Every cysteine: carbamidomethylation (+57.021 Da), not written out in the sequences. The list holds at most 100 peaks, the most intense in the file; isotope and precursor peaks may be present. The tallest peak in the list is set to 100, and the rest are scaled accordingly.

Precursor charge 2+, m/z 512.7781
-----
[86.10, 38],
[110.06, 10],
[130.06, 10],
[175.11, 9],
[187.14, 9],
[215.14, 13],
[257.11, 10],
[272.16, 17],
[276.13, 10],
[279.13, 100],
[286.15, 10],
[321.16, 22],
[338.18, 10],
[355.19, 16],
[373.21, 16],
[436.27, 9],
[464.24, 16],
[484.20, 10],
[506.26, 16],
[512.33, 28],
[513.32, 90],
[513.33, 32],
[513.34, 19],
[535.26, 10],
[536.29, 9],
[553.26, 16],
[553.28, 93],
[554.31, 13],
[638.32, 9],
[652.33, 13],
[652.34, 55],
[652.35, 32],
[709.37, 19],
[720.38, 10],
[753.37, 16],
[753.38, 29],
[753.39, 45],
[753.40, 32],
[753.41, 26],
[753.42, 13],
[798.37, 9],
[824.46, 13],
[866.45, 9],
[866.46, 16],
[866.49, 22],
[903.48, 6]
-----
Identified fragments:
  338.18 y2 +YR
  553.28 y4 +TN
  652.34 y5 +V
  753.39 y6 +T
  866.46 y7 +L
  272.16 b3 +GTL
  373.21 b4 +T
  321.16 y2-NH3
  535.26 y4-H2O
  355.19 b4-H2O
  86.10 imm(L/I)
Best hit: GTLTVTNYR, 0.99
Elemental formula: C44H73N13O15 | Calculated monoisotopic mass: 1023.5349 Da | Error: +6.6 ppm | Intensity explained: 33% | Cleavages seen: 5 of 8 | Stretches of unproven order: G1-T2, T6-N7, Y8-R9

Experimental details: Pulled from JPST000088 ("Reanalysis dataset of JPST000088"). Sample origin: Homo sapiens. Raw data were re-searched with three search engines and a combined score under target-decoy FDR control. Runs are repeated analyses of the same fibroblast line, with no experimental groups. Enzyme used for proteolysis: trypsin. The spectra were recorded on TripleTOF 5600.